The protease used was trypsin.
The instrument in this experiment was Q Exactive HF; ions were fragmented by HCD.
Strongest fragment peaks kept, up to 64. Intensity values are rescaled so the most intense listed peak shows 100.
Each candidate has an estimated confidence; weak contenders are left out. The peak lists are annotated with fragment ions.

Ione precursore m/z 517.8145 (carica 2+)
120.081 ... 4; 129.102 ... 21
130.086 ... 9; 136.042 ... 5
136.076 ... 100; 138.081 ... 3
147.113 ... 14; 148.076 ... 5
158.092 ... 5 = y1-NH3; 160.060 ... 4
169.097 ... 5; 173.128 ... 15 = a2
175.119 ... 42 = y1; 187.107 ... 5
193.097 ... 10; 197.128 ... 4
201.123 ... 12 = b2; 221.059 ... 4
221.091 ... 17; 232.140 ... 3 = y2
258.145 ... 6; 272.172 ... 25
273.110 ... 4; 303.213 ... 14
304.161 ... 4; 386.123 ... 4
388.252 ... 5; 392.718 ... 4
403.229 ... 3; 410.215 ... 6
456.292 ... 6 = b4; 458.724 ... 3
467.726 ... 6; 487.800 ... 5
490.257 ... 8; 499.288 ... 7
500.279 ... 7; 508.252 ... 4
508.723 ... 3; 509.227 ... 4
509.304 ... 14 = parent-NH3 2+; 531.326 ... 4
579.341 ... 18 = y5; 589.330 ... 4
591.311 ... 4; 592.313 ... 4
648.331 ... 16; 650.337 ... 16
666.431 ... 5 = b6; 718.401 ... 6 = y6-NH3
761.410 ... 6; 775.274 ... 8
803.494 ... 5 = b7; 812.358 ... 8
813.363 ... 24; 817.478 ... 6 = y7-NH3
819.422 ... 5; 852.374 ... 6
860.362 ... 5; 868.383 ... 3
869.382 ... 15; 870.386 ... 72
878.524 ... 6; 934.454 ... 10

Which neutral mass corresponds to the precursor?
1033.614 Da [(m/z − 1.00728) × 2].

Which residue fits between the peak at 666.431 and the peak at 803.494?
With a residue mass of 137.059, histidine (H) matches the gap of 137.063.

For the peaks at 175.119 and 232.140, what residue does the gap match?
The two peaks differ by 57.021; this matches glycine (G), residue mass 57.021.

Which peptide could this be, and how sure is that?
SLVRPLHGR
Estimated probability: 98%
Alternatives: n/a

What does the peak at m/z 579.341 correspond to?
The signal at m/z 579.341 corresponds to y5, namely the last 5 residues (PLHGR), charge 1+.

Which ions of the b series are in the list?
b2, b4, b6 and b7.

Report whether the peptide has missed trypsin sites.
Count: 0.

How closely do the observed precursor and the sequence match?
From the calculated m/z, 517.8145, an error of 0.0 ppm follows.